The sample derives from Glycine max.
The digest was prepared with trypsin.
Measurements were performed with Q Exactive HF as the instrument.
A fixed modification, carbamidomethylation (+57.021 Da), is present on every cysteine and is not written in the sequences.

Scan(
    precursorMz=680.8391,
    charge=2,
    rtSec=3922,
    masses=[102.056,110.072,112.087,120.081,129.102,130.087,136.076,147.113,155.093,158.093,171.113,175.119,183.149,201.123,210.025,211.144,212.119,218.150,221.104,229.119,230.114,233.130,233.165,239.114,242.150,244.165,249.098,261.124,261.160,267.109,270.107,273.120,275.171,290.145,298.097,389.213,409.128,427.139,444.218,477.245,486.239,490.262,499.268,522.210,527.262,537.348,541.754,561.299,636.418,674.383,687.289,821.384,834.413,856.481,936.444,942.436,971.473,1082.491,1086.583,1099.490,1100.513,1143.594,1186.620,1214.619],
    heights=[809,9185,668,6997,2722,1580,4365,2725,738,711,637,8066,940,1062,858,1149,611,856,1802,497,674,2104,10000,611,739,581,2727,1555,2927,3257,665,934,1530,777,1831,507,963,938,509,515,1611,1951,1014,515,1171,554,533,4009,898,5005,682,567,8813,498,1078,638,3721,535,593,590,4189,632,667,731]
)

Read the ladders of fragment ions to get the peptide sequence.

The neutral mass calculated from the precursor m/z 680.8391 and charge 2+ is 1359.664 Da.

y ions, from the C-terminus, starting at water plus a proton (19.018):
y1 175.119: +156.101 = R
y2 290.145: +115.026 = D
y3 389.213: +99.068 = V
y4 490.262: +101.049 = T
y5 561.299: +71.037 = A
y6 674.383: +113.084 = L/I
y7 834.413: +160.030 = C(+57.02)
y8 971.473: +137.060 = H
y9 1100.513: +129.040 = E
Difference between MH+ and the last y ion: 260.16 = a gap (could be F + L/I, in either order)

Reading from the N-terminal end, the b series starts at a proton (1.007):
b2 261.160: +260.153 = a gap (could be F + L/I, in either order)
b4 527.262: +266.102 = a gap (could be E + H, in either order)
b5 687.289: +160.027 = C(+57.02)

Putting the steps together: [gap 260.153]EHCLATVDR. This is not a full sequence. Mass does not tell L from I, so L stands for either.

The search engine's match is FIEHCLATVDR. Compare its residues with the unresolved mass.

FI accounts for the 260.153 gap (calc. 260.152).
Total: 1359.661 Da calculated, 1359.664 Da from the precursor.

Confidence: 99%
Annotated peaks:
imm. E	102.056
imm. H	110.072
imm. R-NH3	112.087
imm. F	120.081
y1-NH3	158.093
y1	175.119
internal TV	201.123
a2	233.165
internal EH-CO	239.114
internal EH-H2O	249.098
b2	261.160
internal EH	267.109
y2-NH3	273.120
y2	290.145
internal HC	298.097
y3	389.213
internal EHC-H2O	409.128
internal EHC	427.139
y8^2	486.239
y4	490.262
a4	499.268
b4	527.262
y9-H2O^2	541.754
y5	561.299
y6	674.383
b5	687.289
y7	834.413
y8	971.473
y9	1100.513